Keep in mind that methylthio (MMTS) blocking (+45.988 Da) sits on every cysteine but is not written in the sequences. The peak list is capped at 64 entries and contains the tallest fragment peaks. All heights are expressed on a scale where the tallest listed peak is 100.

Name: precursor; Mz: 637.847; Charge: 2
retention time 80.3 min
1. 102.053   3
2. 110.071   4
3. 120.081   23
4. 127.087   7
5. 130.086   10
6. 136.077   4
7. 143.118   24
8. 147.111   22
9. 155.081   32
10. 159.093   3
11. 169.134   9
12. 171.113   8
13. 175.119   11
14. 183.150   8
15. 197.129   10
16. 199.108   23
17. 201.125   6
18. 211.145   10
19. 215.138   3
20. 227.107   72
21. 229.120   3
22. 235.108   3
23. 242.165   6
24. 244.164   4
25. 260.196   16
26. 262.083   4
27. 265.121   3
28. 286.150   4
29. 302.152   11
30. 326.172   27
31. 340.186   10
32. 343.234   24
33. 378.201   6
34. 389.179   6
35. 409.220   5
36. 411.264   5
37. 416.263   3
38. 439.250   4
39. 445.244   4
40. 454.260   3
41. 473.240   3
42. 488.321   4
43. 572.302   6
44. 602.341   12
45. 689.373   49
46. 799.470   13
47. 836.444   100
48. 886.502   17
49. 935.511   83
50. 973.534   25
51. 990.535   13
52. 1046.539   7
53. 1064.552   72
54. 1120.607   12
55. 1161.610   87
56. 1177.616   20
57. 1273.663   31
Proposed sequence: IPEVFSWLQR [0.99]
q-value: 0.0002
Order not shown by the fragments: L8-Q9
What each peak is: 120.081 immonium F, 159.093 immonium W, 175.119 y1, 183.150 a2, 201.125 EV-CO internal, 211.145 b2, 229.120 EV internal, 235.108 FS internal, 286.150 y2-NH3, 326.172 PEV internal, 340.186 b3, 416.263 y3, 473.240 PEVF internal, 572.302 y9-H2O^2, 602.341 y4, 689.373 y5, 836.444 y6, 935.511 y7, 1046.539 y8-H2O, 1064.552 y8, 1161.610 y9

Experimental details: The sample was taken from Acipenser baerii. The digestion used trypsin. The measurements were made on Orbitrap Exploris 480.